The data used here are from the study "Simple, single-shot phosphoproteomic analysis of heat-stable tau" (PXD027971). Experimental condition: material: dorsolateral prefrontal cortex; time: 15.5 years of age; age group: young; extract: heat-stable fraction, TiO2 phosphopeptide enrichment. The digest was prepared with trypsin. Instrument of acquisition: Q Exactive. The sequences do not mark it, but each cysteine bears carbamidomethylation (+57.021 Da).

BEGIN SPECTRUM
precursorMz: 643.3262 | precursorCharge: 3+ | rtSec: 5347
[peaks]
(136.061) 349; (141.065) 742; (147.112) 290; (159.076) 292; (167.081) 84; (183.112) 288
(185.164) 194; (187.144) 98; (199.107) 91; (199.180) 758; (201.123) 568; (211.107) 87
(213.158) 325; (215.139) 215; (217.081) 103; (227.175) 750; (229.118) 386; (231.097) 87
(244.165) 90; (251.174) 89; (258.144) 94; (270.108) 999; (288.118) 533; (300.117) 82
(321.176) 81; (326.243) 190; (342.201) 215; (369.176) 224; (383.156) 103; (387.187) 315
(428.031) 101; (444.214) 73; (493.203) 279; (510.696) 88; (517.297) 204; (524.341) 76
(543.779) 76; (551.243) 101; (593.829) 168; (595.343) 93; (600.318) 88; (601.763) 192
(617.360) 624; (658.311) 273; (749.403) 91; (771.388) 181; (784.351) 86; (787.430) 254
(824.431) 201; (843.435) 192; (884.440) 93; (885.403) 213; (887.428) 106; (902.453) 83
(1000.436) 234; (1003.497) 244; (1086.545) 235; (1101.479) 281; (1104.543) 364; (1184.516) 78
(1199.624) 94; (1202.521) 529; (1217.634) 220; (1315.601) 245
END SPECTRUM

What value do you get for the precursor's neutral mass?
The m/z less the proton mass (1.00728), all multiplied by 3, is 1926.957 Da.

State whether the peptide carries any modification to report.
Yes, this peptide has phosphorylation on S12.

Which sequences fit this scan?
GTEVIIITTDTS(+79.97)PSGTKK [95%]

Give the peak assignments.
270.108 [b3-H2O] | 199.180 [int II-CO] | 227.175 [int II] | 141.065 [b2-H2O] | 617.360 [y6] | 201.123 [int EV-CO] | 288.118 [b3] | 1202.521 [y11] | 229.118 [int EV] | 1104.543 [y11-H3PO4] | 213.158 [int VI] | 387.187 [b4] | 159.076 [b2] | 147.112 [y1] | 1101.479 [y10] | 658.311 [y12^2+] | 787.430 [y8-H3PO4] | 1315.601 [y12] | 1003.497 [y10-H3PO4] | 1000.436 [y9] | 369.176 [b4-H2O] | 1217.634 [y12-H3PO4] | 342.201 [int EVI] | 215.139 [int IT] | 885.403 [y8] | 185.164 [int VI-CO] | 601.763 [y11^2+] | 326.243 [int VII] | 771.388 [y14^2+] | 217.081 [int TD] | 551.243 [y10^2+] | 187.144 [int IT-CO] | 595.343 [b6-H2O] | 211.107 [int EV-H2O] | 231.097 [int TE] | 784.351 [y7] | 902.453 [y9-H3PO4] | 1184.516 [y11-H2O]

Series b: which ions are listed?
b2, b3 and b4.

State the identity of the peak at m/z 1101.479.
The peak at m/z 1101.479 is assigned to y10, which represents the last 10 residues (TDTSPSGTKK), charge 1+.